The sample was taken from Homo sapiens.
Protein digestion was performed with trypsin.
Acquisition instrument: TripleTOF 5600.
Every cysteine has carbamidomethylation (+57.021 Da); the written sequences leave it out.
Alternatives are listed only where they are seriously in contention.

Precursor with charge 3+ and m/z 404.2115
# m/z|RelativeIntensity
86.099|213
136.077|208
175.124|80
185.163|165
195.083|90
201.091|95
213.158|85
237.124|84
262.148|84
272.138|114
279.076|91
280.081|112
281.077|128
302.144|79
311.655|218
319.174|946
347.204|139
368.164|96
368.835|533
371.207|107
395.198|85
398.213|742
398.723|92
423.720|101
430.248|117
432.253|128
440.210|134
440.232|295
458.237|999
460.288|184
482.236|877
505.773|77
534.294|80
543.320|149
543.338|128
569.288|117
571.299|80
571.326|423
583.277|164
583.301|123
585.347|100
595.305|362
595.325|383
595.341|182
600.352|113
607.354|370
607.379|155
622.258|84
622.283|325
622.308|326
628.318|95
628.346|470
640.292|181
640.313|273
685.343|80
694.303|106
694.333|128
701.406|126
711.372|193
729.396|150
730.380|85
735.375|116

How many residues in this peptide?
Residue count: 11.

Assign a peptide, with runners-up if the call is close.
RDVSLGTYGSR, 99%

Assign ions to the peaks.
  458.237 b4
  319.174 y3
  482.236 y4
  398.213 precursor-18^3+
  628.346 b6
  571.326 b5
  622.308 y6-18
  440.232 b4-18
  640.313 y6
  311.655 y6-18^2+
  86.099 Imm-L/I
  136.077 Imm-Y
  729.396 b7
  430.248 a4
  735.375 y7-18
  272.138 b2
  600.352 a6
  371.207 b3
  175.124 y1
  302.144 y3-17

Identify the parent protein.
182 kDa tankyrase-1-binding protein (TNKS1BP1, Q9C0C2), residues 933 to 943.

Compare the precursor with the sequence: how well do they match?
The m/z should be 404.2107 in theory, so the error is +2.0 ppm.

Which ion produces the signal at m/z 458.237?
Ion: b4. m/z: 458.237. Corresponds to the first 4 residues (RDVS), charge 1+.

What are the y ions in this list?
y1, y3, y4 and y6.